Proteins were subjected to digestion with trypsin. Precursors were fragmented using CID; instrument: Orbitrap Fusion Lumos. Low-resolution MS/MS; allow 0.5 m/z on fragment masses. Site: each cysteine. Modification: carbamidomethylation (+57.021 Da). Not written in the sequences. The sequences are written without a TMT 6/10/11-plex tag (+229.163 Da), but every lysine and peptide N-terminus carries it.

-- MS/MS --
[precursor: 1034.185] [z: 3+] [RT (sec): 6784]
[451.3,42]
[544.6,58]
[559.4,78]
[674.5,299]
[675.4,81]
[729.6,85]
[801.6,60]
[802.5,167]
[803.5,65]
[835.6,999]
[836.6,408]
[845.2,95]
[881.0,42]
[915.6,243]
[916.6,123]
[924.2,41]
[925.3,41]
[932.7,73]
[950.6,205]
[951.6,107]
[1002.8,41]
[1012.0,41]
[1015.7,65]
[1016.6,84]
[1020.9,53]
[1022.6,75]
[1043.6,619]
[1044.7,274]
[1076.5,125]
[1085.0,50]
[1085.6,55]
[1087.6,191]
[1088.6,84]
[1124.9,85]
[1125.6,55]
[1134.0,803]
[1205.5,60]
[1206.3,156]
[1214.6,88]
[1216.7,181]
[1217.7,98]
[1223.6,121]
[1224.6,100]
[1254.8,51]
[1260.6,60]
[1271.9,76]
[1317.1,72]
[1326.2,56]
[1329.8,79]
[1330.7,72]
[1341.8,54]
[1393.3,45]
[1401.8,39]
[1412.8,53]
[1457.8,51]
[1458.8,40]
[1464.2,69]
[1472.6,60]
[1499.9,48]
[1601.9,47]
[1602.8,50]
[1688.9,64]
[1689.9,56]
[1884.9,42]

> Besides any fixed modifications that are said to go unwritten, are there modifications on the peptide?
Nope.

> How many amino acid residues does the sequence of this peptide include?
Its length is 27 residues.

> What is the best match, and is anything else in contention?
SIEDQLQPNSASGSGALEHDPSSIYLR
ID confidence: 99%

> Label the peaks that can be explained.
y3+ at 451.3, y9++ at 544.6, b3+ at 559.4, b4+ at 674.5, b4+ 13C at 675.4, y13++ at 729.6, y15++ at 801.6, b5+ at 802.5, b5+ 13C at 803.5, y7+ at 835.6, y7+ 13C at 836.6, y16++ at 845.2, b6+ at 915.6, b6+ 13C at 916.6, y18++ at 924.2, y8-H2O+ at 932.7, y8+ at 950.6, y8+ 13C at 951.6, a7+ at 1015.7, b7+ at 1043.6, b7+ 13C at 1044.7, b19++ at 1076.5, y9+ at 1087.6, y9+ 13C at 1088.6, b20-H2O++ or b20-NH3++ at 1124.9, b20++ at 1134.0, y23++ at 1214.6, y10+ at 1216.7, y10+ 13C at 1217.7, b9+ at 1254.8, y24++ at 1271.9, y11+ at 1329.8, y11+ 13C at 1330.7, b10+ at 1341.8, b11+ at 1412.8, y13+ at 1457.8, y13+ 13C at 1458.8, b12+ at 1499.9, y15+ at 1601.9, y15+ 13C at 1602.8, y16+ at 1688.9, y16+ 13C at 1689.9, b17+ at 1884.9

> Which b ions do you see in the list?
b3, b4, b5, b6, b7, b9, b10, b11, b12, b17, b19 and b20.

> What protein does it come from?
HEAT repeat-containing protein 5B (HEATR5B, Q9P2D3), residues 737 to 763.

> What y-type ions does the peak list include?
y3, y7, y8, y9, y10, y11, y13, y15, y16, y18, y23 and y24.

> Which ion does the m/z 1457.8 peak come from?
That's y13+ at m/z 1457.8, in other words the last 13 residues (GALEHDPSSIYLR), charge 1+.